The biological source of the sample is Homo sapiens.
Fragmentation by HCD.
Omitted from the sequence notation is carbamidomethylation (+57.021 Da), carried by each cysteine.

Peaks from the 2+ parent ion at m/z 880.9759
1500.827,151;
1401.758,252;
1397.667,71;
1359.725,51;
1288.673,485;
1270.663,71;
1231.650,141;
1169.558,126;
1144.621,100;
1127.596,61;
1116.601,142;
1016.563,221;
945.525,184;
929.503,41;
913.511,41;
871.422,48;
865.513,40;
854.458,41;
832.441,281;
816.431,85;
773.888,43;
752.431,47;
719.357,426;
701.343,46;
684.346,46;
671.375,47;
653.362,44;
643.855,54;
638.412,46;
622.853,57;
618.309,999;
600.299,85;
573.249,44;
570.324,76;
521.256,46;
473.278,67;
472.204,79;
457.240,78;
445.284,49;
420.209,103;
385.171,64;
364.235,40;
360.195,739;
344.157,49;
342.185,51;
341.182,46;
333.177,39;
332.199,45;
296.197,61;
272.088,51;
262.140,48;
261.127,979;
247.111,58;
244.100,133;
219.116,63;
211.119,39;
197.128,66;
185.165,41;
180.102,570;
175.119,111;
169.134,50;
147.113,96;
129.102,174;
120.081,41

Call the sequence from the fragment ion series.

A precursor at m/z 880.9759 with charge 2+ means a neutral mass of 1759.937 Da.

Stepping through the y ions from the C-terminus, beginning from water plus a proton (19.018):
y1 147.113: +128.095 = K
y2 262.140: +115.027 = D
y3 333.177: +71.037 = A
y4 420.209: +87.032 = S
y5 521.256: +101.047 = T
y6 618.309: +97.053 = P
y7 719.357: +101.048 = T
y8 832.441: +113.084 = L/I
y9 945.525: +113.084 = L/I
y10 1016.563: +71.038 = A
y11 1144.621: +128.058 = Q
y12 1231.650: +87.029 = S
y13 1288.673: +57.023 = G
y14 1401.758: +113.085 = L/I
y15 1500.827: +99.069 = V
From: last y ion; to: whole peptide (MH+); difference: 260.12 = possibly L/I + M(+15.99), or P + Y (order not shown)

b ions in order from the N-terminus, measured from a proton (1.007):
b2 261.127: +260.120 = possibly L/I + M(+15.99), or P + Y (order not shown)
b3 360.195: +99.068 = V
b4 473.278: +113.083 = L/I
b ion 816.431: +343.153 = an unassigned stretch

Partial sequence: (260.120 Da)VLGSQALLTPTSADK. Leu and Ile weigh the same, so both are written L.

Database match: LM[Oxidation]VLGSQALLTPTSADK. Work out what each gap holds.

- LM[Oxidation]: calculated 260.119, observed 260.120
The peptide's calculated mass is 1759.939 Da.

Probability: 99%
Matched peaks: y1-H2O (129.102), y1 (147.113), b2-CH4SO (197.128), int(M[Oxidation]V-CO) (219.116), int(M[Oxidation]V) (247.111), b2 (261.127), y2 (262.140), b3-CH4SO (296.197), a3 (332.199), y3 (333.177), b3-H2O (342.185), int(GSQA) (344.157), b3 (360.195), y4 (420.209), a4 (445.284), int(PTSAD) (472.204), b4 (473.278), y5 (521.256), y6-H2O (600.299), y6 (618.309), y7-H2O (701.343), y7 (719.357), b8-CH4SO (752.431), b8 (816.431), y8 (832.441), b9-CH4SO (865.513), y9 (945.525), y10 (1016.563), y11-NH3 (1127.596), y11 (1144.621), y12 (1231.650), y13-H2O (1270.663), y13 (1288.673), y14 (1401.758), y15 (1500.827)